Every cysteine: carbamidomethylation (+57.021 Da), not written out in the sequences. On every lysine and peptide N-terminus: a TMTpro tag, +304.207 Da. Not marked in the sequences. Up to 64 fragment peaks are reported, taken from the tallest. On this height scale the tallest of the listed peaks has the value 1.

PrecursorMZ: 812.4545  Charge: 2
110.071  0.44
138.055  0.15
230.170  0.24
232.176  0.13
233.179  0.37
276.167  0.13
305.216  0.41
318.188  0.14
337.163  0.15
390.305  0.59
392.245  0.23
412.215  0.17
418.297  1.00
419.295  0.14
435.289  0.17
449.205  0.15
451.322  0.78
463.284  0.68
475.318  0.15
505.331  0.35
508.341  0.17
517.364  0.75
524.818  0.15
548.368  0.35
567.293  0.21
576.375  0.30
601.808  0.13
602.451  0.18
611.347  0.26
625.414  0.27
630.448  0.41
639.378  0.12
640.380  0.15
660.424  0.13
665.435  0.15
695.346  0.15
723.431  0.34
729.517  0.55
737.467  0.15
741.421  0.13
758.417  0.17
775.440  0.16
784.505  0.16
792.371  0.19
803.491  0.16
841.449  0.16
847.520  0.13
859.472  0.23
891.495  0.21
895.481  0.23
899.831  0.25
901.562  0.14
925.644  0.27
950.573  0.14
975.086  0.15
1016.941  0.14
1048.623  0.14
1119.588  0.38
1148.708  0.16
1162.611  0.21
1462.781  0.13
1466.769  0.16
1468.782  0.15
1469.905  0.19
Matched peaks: [(305.216, "tag ion"), (390.305, "a1"), (418.297, "b1"), (449.205, "internal SPYT"), (451.322, "y1"), (505.331, "b2"), (611.347, "y2"), (758.417, "y3"), (841.449, "y4-18"), (859.472, "y4"), (1119.588, "y6")]
Best candidate: ISPYTFCK (prob. 0.99)
Mods: only the fixed ones | Formula: C63[13C]14H120N12[15N]4O19S | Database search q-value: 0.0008 | Species: Homo sapiens | Stretches of unproven order: P3-Y4

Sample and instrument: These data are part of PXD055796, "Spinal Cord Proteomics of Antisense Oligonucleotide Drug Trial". Species sampled: Homo sapiens. Sample details: run type: fraction series; material: spinal cord tissue; extract: high-pH reversed-phase peptide fraction; fraction: 28. Enzyme: trypsin. The instrument was Orbitrap Astral, and the fragmentation method was HCD.